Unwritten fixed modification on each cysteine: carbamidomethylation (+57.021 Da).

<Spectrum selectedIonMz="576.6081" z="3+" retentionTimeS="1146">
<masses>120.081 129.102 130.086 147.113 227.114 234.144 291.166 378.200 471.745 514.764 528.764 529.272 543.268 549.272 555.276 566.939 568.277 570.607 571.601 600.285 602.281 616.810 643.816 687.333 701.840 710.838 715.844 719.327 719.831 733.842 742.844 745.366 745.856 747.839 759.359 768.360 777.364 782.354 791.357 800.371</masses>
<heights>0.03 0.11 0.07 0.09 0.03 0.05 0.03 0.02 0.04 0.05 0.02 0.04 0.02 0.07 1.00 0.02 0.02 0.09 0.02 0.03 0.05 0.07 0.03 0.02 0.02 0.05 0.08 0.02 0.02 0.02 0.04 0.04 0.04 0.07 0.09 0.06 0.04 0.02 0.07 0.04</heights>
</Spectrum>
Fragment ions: {"147.113": "y1 +K", "234.144": "y2 +S", "291.166": "y3 +G", "378.200": "y4 +S", "600.285": "y11++", "742.844": "y14++ +GVE", "529.272": "b5", "471.745": "b9++", "528.764": "b10++ +N", "602.281": "b11++ +M[Oxidation]", "719.327": "b13++ +FS", "747.839": "b14++ +G", "791.357": "b15++ +S", "129.102": "y1-H2O", "130.086": "y1-NH3", "568.277": "y11-CH4SO++", "733.842": "y14-H2O++", "227.114": "b2-NH3", "782.354": "b15-H2O++", "555.276": "prec-CH4SO+++", "570.607": "prec-H2O+++", "120.081": "imm. F", "719.831": "b13++ 13C"}
Possible sequences:
#1 SRGVEAARDNM[Oxidation]FSGSK (confident)
Mods: oxidation on M11
Calculated mass: 1726.8057 Da
Precursor mass error: -1.9 ppm
Explained intensity: 72%
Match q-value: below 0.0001
Observed mass: 1726.802 Da

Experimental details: The study covers Homo sapiens and Mus musculus. Conditions of this sample: strain: C57BL/6; material: cerebellum; genotype: Sacs knockout; extract: whole tissue lysate (8 M urea); method: Orbitrap Exploris 480. Enzyme: trypsin. Tandem mass spectra were obtained by HCD.